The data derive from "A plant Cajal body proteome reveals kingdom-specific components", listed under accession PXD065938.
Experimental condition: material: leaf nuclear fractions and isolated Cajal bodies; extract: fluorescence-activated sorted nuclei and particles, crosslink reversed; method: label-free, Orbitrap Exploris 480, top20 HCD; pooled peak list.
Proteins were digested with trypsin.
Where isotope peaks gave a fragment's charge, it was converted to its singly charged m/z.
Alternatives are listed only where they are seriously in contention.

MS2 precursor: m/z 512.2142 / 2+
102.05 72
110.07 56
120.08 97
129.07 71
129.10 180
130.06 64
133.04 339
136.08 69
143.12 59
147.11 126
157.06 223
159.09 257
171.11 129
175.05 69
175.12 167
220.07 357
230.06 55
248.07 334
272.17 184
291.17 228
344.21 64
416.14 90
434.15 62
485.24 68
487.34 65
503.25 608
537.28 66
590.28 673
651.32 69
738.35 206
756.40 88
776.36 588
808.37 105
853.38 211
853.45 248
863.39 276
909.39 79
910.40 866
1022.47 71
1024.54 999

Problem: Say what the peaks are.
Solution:
147.11	y1 +K
291.17	y3 +GS
503.25	y5 +PD
590.28	y6 +S
776.36	y7 +W
863.39	y8 +S
248.07	b2 +C(cam)S
434.15	b3 +W
129.10	y1-H2O
485.24	y5-H2O
230.06	b2-H2O
416.14	b3-H2O
133.04	a1
220.07	a2
159.09	imm W

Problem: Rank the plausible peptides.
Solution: C(cam)SWSPDGSK
Probability: 99%

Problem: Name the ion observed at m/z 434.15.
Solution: m/z 434.15: b3, the first 3 residues (CSW), charge 1+.

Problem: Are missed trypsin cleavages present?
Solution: Count: 0.

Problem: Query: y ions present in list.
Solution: y1, y3, y5, y6, y7 and y8.

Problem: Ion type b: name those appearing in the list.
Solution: b2 and b3.